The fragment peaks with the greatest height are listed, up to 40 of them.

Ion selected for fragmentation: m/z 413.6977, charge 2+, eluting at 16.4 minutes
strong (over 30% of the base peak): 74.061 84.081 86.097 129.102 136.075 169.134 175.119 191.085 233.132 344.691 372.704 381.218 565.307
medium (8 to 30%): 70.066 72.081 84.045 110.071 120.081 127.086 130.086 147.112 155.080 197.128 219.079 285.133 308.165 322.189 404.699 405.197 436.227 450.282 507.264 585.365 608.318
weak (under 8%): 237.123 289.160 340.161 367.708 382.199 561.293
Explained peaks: {"y1": 175.119, "y2": 289.160, "y3": 436.227, "y4": 507.264, "y5": 608.318, "b2": 219.079, "b2-CH4SO": 155.080, "a2": 191.085, "immonium T": 74.061, "immonium F": 120.081}
Call: M[Oxidation]ATAFNR
Reliability: 99%
Could also be: none in contention
Modified residues: oxidation on M1; Elemental formula: C34H55N11O11S; Calculated monoisotopic mass: 825.3803 Da; Intensity explained: 24%; Bond coverage: 5 of 6; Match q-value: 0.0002; From protein: PCI domain-containing protein (A0A7M7M1Y4); Residues whose order the peaks leave open: M1-A2

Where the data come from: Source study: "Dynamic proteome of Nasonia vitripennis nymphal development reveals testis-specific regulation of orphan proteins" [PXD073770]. This sample is of Nasonia vitripennis origin. The digestion used trypsin. The instrument used was Q Exactive HF.